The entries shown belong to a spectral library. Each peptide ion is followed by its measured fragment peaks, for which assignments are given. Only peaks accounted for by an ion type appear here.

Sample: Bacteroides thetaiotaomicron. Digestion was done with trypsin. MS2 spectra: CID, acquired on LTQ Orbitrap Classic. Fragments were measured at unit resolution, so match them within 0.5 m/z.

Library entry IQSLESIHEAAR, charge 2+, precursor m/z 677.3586
1180.62,0.04 b11 13C
1179.64,0.08 b11
1113.65,0.42 y10 13C
1112.67,1.00 y10
1108.54,0.07 b10
1094.61,0.04 y10-H2O
1038.57,0.05 b9 13C
1037.58,0.11 b9
1026.64,0.09 y9 13C
1025.62,0.24 y9
913.57,0.14 y8 13C
912.55,0.50 y8
909.57,0.06 b8 13C
908.48,0.16 b8
894.50,0.05 y8-H2O
784.61,0.18 y7 13C
783.52,0.60 y7
753.42,0.04 b7-H2O
697.52,0.04 y6 13C
696.49,0.16 y6
668.34,0.68 precursor-H2O^2+
658.57,0.10 b6
640.43,0.04 b6-H2O
621.06,0.21 y11^2+
584.48,0.12 y5 13C
583.38,0.60 y5
571.39,0.03 b5
557.04,0.76 y10^2+
553.39,0.04 b5-H2O
547.98,0.13 y10-H2O^2+
513.38,0.05 y9^2+
457.04,0.04 y8^2+
447.43,0.06 y4 13C
446.34,0.28 y4
424.27,0.04 b4-H2O
329.24,0.07 b3
317.32,0.12 y3
311.20,0.11 b3-H2O
246.24,0.04 y2
242.19,0.11 b2
225.17,0.05 b2-NH3
Confidence: 99%

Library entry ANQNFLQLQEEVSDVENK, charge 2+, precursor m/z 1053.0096
1845.83,0.10 b16 13C
1844.85,0.18 b16
1791.91,0.12 y15
1716.80,0.25 b15 13C
1715.76,0.41 b15
1699.87,0.08 b15-NH3 13C
1698.75,0.22 b15-NH3
1678.84,0.09 y14 13C
1677.82,0.13 y14
1617.79,0.13 b14 13C
1616.66,0.16 b14
1531.87,0.24 y13 13C
1530.77,0.48 y13
1501.68,0.14 b13
1484.65,0.11 b13-NH3
1418.72,0.29 y12 13C
1417.67,0.69 y12
1415.77,0.25 b12 13C
1414.66,0.57 b12
1400.64,0.19 y12-NH3
1398.62,0.14 b12-NH3 13C
1397.66,0.26 b12-NH3
1315.68,0.18 b11
1298.65,0.08 b11-NH3
1290.67,0.30 y11 13C
1289.69,0.69 y11
1186.56,0.16 b10
1177.68,0.19 y10 13C
1176.53,0.57 y10
1159.62,0.20 y10-NH3
1040.61,0.10 b9-NH3
1030.51,0.31 y9-H2O
960.76,0.23 y16^2+
952.25,0.08 y16-NH3^2+
929.51,0.24 b8
919.51,0.28 y8
913.46,0.09 b8-NH3 13C
912.55,0.25 b8-NH3
816.45,0.18 b7
791.52,0.08 y7 13C
790.50,0.33 y7
692.41,0.16 y6 13C
691.40,1.00 y6
688.29,0.14 b6
671.43,0.17 b6-NH3
604.34,0.21 y5
575.35,0.16 b5
558.33,0.09 b5-NH3
489.36,0.22 y4
390.28,0.17 y3
372.28,0.13 y3-H2O
Confidence: 99%